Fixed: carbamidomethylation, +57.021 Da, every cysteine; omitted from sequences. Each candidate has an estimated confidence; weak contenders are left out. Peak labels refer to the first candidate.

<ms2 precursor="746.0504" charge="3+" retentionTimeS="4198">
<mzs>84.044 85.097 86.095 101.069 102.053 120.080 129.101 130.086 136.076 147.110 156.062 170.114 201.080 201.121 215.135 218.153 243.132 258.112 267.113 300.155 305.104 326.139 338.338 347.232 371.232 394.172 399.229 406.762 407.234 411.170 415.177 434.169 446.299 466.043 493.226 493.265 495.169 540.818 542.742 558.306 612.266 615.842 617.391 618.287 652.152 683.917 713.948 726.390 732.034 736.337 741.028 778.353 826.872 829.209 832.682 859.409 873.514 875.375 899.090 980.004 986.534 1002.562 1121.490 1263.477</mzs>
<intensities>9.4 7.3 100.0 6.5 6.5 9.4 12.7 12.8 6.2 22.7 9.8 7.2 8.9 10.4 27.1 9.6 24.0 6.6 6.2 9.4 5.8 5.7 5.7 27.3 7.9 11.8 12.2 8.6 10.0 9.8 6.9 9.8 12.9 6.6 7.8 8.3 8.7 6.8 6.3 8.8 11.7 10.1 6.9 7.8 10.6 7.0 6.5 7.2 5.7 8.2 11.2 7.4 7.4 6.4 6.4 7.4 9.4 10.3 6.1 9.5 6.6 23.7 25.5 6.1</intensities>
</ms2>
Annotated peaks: 147.110 y1, 347.232 y3, 446.299 y4, 617.391 y5, 873.514 y7, 1002.562 y8, 615.842 y10^2, 243.132 b2, 300.155 b3, 399.229 b4, 778.353 b7, 1121.490 b10, 129.101 y1-18, 130.086 y1-17, 493.265 y8-17^2, 875.375 b8-18, 215.135 a2, 201.121 int VT, 495.169 int ESYD, 84.044 imm. E-18, 86.095 imm. L/I, 136.076 imm. Y
Best match: LEGVESYDIDIEQQK[Carbamyl]VTVK, 0.90
Molecular formula: C97H158N24O36
Monoisotopic mass: 2235.1271 Da
Error: +1.0 ppm
Matched intensity: 55%
Backbone bonds with an ion: 12 of 18
Neutral mass: 2235.129 Da
Order taken from the database: L1-E2, E5-Y7, D8-I9, T17-V18

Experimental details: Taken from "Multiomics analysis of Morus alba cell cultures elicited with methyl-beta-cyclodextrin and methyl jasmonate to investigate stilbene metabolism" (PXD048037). Source organism: Morus alba. Conditions of this sample: material: suspension culture cells; extract: total protein, phenol extraction, tryptic digest. Protease for the digest: trypsin. The spectra come from 6550 iFunnel Q-TOF LC/MS, and fragmentation was by CID.